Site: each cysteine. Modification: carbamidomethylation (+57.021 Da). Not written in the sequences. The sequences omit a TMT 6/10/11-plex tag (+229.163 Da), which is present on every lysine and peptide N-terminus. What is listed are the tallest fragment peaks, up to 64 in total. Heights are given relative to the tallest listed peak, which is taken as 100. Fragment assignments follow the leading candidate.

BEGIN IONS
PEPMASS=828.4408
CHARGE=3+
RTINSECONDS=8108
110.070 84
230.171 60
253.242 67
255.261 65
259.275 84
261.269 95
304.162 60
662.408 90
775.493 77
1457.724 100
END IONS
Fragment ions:
304.162 y2
1457.724 y13
662.408 b4
775.493 b5
110.070 imm(H)
230.171 cleaved tag
Best hit: ATLFINHPNTGEILVNTDER - 0.60
Neutral mass: 2482.301 Da

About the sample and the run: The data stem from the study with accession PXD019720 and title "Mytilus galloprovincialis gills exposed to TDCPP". organism=Mytilus galloprovincialis. The sample: run type: fraction series; material: gills; mixed conditions: control, solvent control (acetone) and TDCPP 10 µg/L at 7 and 28 days; extract: high pH reversed-phase peptide fraction; fraction: fraction 5. Proteins were cut into peptides with trypsin. MS used: LTQ Orbitrap Elite.